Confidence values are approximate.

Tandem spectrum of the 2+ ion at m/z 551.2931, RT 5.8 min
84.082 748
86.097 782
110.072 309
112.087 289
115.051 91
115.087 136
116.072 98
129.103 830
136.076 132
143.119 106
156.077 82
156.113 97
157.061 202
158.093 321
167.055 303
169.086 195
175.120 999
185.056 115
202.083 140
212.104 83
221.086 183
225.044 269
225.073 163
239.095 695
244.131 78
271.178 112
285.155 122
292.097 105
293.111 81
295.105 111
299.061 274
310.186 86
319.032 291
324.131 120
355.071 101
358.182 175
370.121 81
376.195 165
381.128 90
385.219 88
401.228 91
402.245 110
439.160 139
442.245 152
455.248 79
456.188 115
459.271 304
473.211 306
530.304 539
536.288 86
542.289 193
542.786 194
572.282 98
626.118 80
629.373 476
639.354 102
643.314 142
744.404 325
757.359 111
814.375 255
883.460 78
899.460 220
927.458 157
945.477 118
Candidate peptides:
#1 SNRDVAGGGLR - 99%
Mods: none
Elemental formula: C43H76N18O16
Mass error: +2.7 ppm
Explained intensity: 49%
Cleavages seen: 9 of 10
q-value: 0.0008
Organism: Nitrospira moscoviensis
Order not shown by the fragments: S1-N2
Interpreted peaks: {"y1+": 175.120, "y4+": 402.245, "y5+": 459.271, "y6+": 530.304, "y7+": 629.373, "y8+": 744.404, "b2+": 202.083, "b3+": 358.182, "b4+": 473.211, "b5+": 572.282, "b6+": 643.314, "b8+": 757.359, "b9+": 814.375, "b10+": 927.458, "y1-NH3+": 158.093, "y2-NH3+": 271.178, "y4-NH3+": 385.219, "y5-NH3+": 442.245, "y9-NH3+": 883.460, "b2-NH3+": 185.056, "b4-NH3+": 456.188, "parent-H2O++": 542.289, "parent-NH3++": 542.786, "internal GG": 115.051, "internal VAGG": 285.155, "Imm-L/I": 86.097, "Imm-R-NH3": 112.087}

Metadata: The origin of the sample is Nitrospira moscoviensis. Recorded for this sample: strain: M-1; genome: NZ_CP011801.1; material: cells; medium: NOB mineral salts medium with nitrite; setting: membrane bioreactor, steady state; extract: membrane protein fraction (DDM solubilised). Peptides were generated by digestion with chymotrypsin. The mass spectrometer used for acquisition was Q Exactive.